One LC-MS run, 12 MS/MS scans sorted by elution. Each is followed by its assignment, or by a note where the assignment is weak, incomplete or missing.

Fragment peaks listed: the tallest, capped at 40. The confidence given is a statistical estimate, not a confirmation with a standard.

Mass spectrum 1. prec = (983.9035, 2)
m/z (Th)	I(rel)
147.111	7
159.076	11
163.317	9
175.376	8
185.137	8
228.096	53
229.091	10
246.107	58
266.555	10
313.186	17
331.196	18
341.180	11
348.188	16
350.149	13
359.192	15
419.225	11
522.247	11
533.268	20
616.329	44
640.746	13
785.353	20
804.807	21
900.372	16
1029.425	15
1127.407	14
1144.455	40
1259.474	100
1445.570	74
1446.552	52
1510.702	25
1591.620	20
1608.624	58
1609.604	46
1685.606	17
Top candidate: TGSIYWDDEDHN(+0.98)NANSK
Assignment confidence: 95%
Error: -2.7 ppm; Matched intensity: 71%; Taxon: Mytilus edulis
Labelled peaks:
* 147.111 = y1
* 159.076 = b2
* 228.096 = b3-H2O
* 246.107 = b3
* 331.196 = a4
* 341.180 = b4-H2O
* 348.188 = y3
* 350.149 = int YW
* 359.192 = b4
* 419.225 = y4
* 522.247 = b5
* 533.268 = y5
* 785.353 = y7
* 804.807 = y13++
* 900.372 = y8
* 1029.425 = y9
* 1127.407 = y10-NH3
* 1144.455 = y10
* 1259.474 = y11
* 1445.570 = y12
* 1591.620 = y13-NH3
* 1608.624 = y13

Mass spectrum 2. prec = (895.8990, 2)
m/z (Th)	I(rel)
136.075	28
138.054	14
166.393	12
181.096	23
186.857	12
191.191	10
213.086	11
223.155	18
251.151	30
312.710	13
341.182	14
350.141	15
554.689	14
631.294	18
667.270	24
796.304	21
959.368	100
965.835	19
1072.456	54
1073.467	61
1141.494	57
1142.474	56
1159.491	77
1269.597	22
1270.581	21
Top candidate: LHADDDEYLSPTAASNA as its M+1 isotope
Assignment confidence: 90%
Matched intensity: 67%; Taxon: Mytilus edulis
Labelled peaks:
* 136.075 = imm. Y
* 223.155 = a2
* 251.151 = b2
* 341.182 = int PTAA
* 631.294 = y7
* 667.270 = b6
* 796.304 = b7
* 959.368 = b8
* 1072.456 = b9
* 1073.467 = b9 iso1
* 1141.494 = b10-H2O
* 1159.491 = b10

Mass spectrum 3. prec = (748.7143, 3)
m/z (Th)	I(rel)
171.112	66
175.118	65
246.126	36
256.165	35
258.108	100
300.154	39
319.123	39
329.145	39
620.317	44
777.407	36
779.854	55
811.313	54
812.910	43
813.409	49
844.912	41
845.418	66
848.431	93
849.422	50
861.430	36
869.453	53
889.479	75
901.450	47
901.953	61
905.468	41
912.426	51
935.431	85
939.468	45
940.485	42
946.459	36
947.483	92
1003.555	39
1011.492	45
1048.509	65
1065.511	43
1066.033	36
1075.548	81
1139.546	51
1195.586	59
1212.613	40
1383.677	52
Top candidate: LGEAALLQGNHQVVEM(+15.99)AYQR as its M+1 isotope
Assignment confidence: 90%
Matched intensity: 55%
Labelled peaks:
* 171.112 = b2
* 175.118 = y1
* 256.165 = int AAL
* 258.108 = int GEA
* 300.154 = b3
* 329.145 = int GEAA
* 620.317 = y5-CH4SO
* 779.854 = y13-NH3++
* 812.910 = y14-CH4SO++
* 813.409 = y14-CH4SO++ iso1
* 844.912 = y14++
* 845.418 = b16-NH3++
* 869.453 = y15-CH4SO++
* 901.450 = y15++
* 901.953 = y15++ iso1
* 912.426 = y7
* 1011.492 = y8
* 1065.511 = y19++
* 1075.548 = y9-CH4SO
* 1139.546 = y9
* 1212.613 = y10-CH4SO
* 1383.677 = y12-CH4SO

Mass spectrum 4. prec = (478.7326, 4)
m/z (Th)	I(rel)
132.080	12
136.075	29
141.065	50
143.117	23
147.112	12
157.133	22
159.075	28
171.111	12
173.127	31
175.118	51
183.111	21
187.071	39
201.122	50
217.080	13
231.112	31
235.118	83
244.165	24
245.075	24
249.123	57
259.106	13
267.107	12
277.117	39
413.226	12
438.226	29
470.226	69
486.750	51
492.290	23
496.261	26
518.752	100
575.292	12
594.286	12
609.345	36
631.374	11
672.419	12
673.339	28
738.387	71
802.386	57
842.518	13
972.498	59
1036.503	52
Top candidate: ADEFEVALPHEIM(+15.99)THR as its M+1 isotope
Assignment confidence: 99%
Matched intensity: 53%; Taxon: Mytilus edulis
Labelled peaks:
* 159.075 = a2
* 175.118 = y1
* 187.071 = b2
* 413.226 = y3
* 438.226 = y7-CH4SO++
* 470.226 = y7++
* 486.750 = y8-CH4SO++
* 496.261 = y4-CH4SO
* 518.752 = y8++
* 575.292 = y9++
* 609.345 = y5-CH4SO
* 673.339 = y5
* 738.387 = y6-CH4SO
* 802.386 = y6
* 972.498 = y8-CH4SO
* 1036.503 = y8

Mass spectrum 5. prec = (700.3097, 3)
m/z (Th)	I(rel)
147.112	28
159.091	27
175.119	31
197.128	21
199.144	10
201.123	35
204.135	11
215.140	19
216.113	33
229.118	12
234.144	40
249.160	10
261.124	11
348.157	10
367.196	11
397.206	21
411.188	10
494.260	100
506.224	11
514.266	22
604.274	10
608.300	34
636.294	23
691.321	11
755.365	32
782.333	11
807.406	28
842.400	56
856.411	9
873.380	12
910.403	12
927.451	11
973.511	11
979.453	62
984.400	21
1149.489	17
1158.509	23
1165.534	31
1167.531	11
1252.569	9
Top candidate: FKDDFESDSGQSFNPYSK as its M+1 isotope
Assignment confidence: 99%
Matched intensity: 40%; Taxon: Mytilus edulis
Labelled peaks:
* 147.112 = y1
* 234.144 = y2
* 348.157 = int PYS
* 397.206 = y3
* 494.260 = y4
* 506.224 = b4
* 608.300 = y5
* 755.365 = y6
* 782.333 = b6
* 842.400 = y7
* 984.400 = b8

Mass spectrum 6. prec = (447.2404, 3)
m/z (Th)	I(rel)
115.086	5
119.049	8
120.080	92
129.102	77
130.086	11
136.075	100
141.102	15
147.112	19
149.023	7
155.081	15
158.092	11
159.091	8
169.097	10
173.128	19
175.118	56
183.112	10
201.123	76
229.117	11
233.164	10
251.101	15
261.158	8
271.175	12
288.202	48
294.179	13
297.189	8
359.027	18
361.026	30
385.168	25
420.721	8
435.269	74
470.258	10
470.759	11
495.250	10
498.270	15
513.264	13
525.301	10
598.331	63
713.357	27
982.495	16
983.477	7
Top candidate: DLKPATDYFLR as its M+1 isotope
Assignment confidence: 99%
Matched intensity: 67%; Taxon: Mytilus edulis
Labelled peaks:
* 120.080 = imm. F
* 136.075 = imm. Y
* 141.102 = int PA-CO
* 158.092 = y1-NH3
* 169.097 = int PA
* 175.118 = y1
* 201.123 = a2
* 229.117 = b2
* 233.164 = int FL-CO
* 261.158 = int FL
* 271.175 = y2-NH3
* 288.202 = y2
* 297.189 = int KPA
* 385.168 = int PATD
* 435.269 = y3
* 525.301 = b5
* 598.331 = y4
* 713.357 = y5
* 982.495 = y8

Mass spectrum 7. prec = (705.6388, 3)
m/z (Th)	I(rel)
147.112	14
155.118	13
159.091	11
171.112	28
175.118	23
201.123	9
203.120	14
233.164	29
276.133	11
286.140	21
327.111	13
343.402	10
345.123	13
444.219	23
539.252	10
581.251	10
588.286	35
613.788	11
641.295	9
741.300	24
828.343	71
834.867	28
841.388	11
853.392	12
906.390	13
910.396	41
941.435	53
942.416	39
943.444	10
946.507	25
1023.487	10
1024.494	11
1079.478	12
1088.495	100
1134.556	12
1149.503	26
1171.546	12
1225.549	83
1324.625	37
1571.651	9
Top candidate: VADC(+57.02)PSC(+57.02)VHFLSGWYC(+57.02)R as its M+1 isotope
Assignment confidence: 99%
Matched intensity: 56%; Taxon: Mytilus edulis
Labelled peaks:
* 159.091 = imm. W
* 171.112 = b2
* 175.118 = y1
* 201.123 = int LS
* 286.140 = b3
* 327.111 = int C(+57.02)PS-H2O
* 345.123 = int C(+57.02)PS
* 581.251 = int PSC(+57.02)VH
* 741.300 = y5
* 828.343 = y6
* 834.867 = y13++
* 941.435 = y7
* 1088.495 = y8
* 1225.549 = y9
* 1324.625 = y10

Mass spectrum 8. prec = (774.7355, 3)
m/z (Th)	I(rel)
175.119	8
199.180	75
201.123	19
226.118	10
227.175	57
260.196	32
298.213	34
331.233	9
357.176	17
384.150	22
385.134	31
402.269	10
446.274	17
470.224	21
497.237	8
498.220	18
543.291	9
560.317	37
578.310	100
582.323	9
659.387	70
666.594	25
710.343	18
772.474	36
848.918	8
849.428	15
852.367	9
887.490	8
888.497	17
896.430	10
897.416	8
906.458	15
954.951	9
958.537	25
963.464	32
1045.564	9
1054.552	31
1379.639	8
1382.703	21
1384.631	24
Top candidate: LIAVNNSN(+0.98)LDNVTHEDAVAALK
Assignment confidence: 40%
Other possibilities: LIAVNN(+0.98)SNLDNVTHEDAVAALK (30%); LIAVN(+0.98)NSNLDNVTHEDAVAALK (10%); LIAVNNSNLDN(+0.98)VTHEDAVAALK (5%); something else (15%)
Positional isomers that this scan does not fully resolve.
Taxon: Mytilus edulis
Labelled peaks for the leading candidate:
* 199.180 = a2
* 227.175 = b2
* 260.196 = y2
* 298.213 = b3
* 331.233 = y3
* 357.176 = int DAVA
* 402.269 = y4
* 849.428 = y16++
* 906.458 = y17++
* 954.951 = y18-NH3++
* 963.464 = y18++
* 1054.552 = y10
* 1382.703 = y13

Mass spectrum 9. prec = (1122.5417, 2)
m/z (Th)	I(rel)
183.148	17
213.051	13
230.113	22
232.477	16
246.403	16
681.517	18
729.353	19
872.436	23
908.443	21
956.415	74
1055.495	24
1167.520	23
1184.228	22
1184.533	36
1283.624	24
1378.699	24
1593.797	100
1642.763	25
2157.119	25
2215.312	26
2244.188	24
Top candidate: TQQYEPLTVQVYNDIC(+57.02)SGK as its M+1 isotope
Assignment confidence: 60%
Other possibilities: something else (40%)
Labelled peaks:
* 230.113 = b2
* 956.415 = y8
* 1055.495 = y9
* 1593.797 = y14

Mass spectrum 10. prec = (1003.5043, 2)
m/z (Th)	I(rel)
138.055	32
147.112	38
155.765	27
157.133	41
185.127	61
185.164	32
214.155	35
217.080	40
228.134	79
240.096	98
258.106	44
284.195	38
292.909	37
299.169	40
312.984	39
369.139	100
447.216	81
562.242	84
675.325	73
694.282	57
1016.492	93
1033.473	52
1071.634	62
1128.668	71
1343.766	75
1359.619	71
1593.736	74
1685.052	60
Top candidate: LAVQSFDDINNLIDEGNK as its M+1 isotope
Assignment confidence: 99%
Matched intensity: 42%; Taxon: Mytilus edulis
Labelled peaks:
* 147.112 = y1
* 157.133 = a2
* 185.127 = b2
* 284.195 = b3
* 299.169 = int AVQ
* 447.216 = y4
* 562.242 = y5
* 675.325 = y6
* 1016.492 = y9
* 1359.619 = y12
* 1593.736 = y14

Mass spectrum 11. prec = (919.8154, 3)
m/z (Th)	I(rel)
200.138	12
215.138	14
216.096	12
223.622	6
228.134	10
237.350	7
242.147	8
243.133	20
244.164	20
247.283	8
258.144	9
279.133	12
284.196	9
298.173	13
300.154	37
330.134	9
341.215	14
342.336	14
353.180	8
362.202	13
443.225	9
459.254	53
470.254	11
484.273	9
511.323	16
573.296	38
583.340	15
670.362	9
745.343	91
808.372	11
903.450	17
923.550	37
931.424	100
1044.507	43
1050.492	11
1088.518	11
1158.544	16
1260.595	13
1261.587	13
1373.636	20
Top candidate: LEGIAVLNIPSIYGGTNLWGDNPSQK as its M+1 isotope
Assignment confidence: 99%
Matched intensity: 74%; Taxon: Mytilus edulis
Labelled peaks:
* 200.138 = int LN-CO
* 215.138 = a2
* 216.096 = int TN
* 228.134 = int LN
* 242.147 = int GIA
* 243.133 = b2
* 258.144 = y2-NH3
* 284.196 = int IAV
* 298.173 = int IPS
* 300.154 = b3
* 341.215 = int LNI
* 362.202 = y3
* 459.254 = y4
* 484.273 = b5
* 573.296 = y5
* 583.340 = b6
* 745.343 = y7
* 923.550 = b9
* 931.424 = y8
* 1044.507 = y9
* 1158.544 = y10
* 1373.636 = y13

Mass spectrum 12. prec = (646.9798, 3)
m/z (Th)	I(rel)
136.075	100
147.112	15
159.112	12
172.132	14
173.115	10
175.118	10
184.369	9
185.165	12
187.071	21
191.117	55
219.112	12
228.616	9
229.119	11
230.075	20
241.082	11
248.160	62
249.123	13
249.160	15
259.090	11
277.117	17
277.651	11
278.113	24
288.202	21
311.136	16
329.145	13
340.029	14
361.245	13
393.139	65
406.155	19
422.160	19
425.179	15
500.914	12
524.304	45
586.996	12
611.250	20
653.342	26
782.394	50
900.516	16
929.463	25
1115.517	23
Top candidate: AFYNDVLGEFEEYITK as its M+1 isotope
Assignment confidence: 99%
Matched intensity: 75%; Taxon: Mytilus edulis
Labelled peaks:
* 136.075 = imm. Y
* 147.112 = y1
* 187.071 = int GE
* 191.117 = a2
* 219.112 = b2
* 230.075 = int ND
* 241.082 = int EE-H2O
* 248.160 = y2
* 249.123 = int EF-CO
* 259.090 = int EE
* 277.117 = int EF
* 278.113 = int YN
* 311.136 = int FY
* 329.145 = int NDV
* 361.245 = y3
* 393.139 = int YND
* 425.179 = int FYN
* 524.304 = y4
* 611.250 = b5
* 653.342 = y5
* 782.394 = y6
* 929.463 = y7
* 1115.517 = y9

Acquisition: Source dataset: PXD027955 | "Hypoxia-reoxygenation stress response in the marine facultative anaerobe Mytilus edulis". Derived from Mytilus edulis. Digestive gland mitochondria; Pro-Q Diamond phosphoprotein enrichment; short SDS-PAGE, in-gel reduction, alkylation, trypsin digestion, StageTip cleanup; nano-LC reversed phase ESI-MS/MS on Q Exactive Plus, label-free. Experimental condition: material: digestive gland mitochondria; extract: phosphoprotein enrichment; treatment: normoxic control. Cleavage enzyme: trypsin.